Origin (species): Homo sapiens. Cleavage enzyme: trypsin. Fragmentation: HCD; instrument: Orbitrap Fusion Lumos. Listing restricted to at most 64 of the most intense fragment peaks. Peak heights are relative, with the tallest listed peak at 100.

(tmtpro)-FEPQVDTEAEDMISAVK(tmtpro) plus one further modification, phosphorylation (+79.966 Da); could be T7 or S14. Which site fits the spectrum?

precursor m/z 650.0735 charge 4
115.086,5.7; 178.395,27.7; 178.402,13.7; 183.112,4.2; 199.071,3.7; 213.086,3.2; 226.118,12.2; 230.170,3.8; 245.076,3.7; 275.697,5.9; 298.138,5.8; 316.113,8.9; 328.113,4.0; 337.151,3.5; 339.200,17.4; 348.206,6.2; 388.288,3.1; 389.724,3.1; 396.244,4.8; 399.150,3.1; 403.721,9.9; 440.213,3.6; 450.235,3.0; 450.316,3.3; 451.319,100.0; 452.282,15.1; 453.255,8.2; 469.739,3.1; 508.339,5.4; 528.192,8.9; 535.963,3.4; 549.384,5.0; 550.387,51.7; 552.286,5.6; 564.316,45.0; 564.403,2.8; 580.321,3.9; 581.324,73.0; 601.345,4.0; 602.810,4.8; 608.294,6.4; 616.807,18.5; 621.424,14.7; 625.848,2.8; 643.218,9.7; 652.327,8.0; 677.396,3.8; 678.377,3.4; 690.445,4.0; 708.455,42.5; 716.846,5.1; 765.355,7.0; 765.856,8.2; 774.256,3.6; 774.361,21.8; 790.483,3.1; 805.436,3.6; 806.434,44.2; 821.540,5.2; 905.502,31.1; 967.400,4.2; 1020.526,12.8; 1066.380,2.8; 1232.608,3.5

Site assignment: T7 ((tmtpro)-FEPQVDT(ph)EAEDMISAVK(tmtpro)). Supporting ion data: y(4) at 708.455 and y(5) at 821.540. Fit: T7, not S14.

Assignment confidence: almost certain, 99%
Marked peaks: {"int(PQ)": 226.118, "int(ED)": 245.076, "y(2)^2": 275.697, "int(AED)": 316.113, "int(PQVD)": 440.213, "y(1)": 451.319, "b(1)": 452.282, "y(2)": 550.387, "b(2)": 581.324, "y(3)": 621.424, "b(3)": 678.377, "y(4)-H2O": 690.445, "y(4)": 708.455, "b(4)": 806.434, "y(5)": 821.540, "b(5)": 905.502, "b(6)": 1020.526, "b(8)-H3PO4": 1232.608}